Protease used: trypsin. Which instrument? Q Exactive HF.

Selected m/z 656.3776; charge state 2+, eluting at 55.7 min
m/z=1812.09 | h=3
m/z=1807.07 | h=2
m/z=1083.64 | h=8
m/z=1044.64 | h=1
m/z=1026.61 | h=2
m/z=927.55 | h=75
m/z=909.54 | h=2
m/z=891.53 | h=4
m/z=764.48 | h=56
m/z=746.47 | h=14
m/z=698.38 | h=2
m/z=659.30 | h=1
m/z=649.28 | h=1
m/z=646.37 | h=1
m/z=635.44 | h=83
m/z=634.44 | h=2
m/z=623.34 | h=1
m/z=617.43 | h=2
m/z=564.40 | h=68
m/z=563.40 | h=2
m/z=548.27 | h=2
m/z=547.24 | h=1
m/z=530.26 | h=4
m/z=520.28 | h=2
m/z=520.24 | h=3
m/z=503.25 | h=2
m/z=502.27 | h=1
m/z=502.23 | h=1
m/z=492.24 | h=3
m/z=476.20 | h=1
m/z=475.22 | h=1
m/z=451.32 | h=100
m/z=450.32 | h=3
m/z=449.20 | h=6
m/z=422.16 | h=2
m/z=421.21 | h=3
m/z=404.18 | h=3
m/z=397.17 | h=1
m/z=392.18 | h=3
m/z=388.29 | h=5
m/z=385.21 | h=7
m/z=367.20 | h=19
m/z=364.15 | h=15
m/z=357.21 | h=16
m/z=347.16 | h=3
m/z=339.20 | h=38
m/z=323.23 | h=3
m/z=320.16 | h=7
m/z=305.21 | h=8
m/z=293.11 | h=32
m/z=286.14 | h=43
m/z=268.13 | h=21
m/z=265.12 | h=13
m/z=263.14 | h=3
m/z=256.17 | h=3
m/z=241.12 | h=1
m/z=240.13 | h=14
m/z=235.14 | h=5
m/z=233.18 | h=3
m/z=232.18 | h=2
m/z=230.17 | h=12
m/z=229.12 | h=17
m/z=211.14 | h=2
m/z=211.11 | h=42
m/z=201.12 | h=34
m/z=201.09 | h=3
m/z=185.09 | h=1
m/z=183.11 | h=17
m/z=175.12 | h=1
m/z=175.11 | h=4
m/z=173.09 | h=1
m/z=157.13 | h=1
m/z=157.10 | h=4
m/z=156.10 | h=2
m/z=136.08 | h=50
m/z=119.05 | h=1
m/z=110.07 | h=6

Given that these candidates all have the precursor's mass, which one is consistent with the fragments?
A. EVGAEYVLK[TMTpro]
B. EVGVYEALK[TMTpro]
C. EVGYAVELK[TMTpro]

Option: B; peptide: EVGVYEALK[TMTpro].

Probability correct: 0.99
Ions assigned: 451.32 y1, 564.40 y2, 635.44 y3, 764.48 y4, 927.55 y5, 1026.61 y6, 1083.64 y7, 229.12 b2, 286.14 b3, 385.21 b4, 548.27 b5, 617.43 y3-18, 746.47 y4-18, 909.54 y5-18, 211.11 b2-18, 268.13 b3-18, 367.20 b4-18, 530.26 b5-18, 659.30 b6-18, 201.12 a2, 357.21 a4, 520.28 a5, 157.10 internal VG, 173.09 internal EA-28, 201.09 internal EA, 235.14 internal VY-28, 256.17 internal VGV, 263.14 internal VY, 265.12 internal YE-28, 293.11 internal YE, 320.16 internal GVY, 364.15 internal YEA, 392.18 internal VYE, 449.20 internal GVYE, 136.08 imm(Y), 305.21 intact tag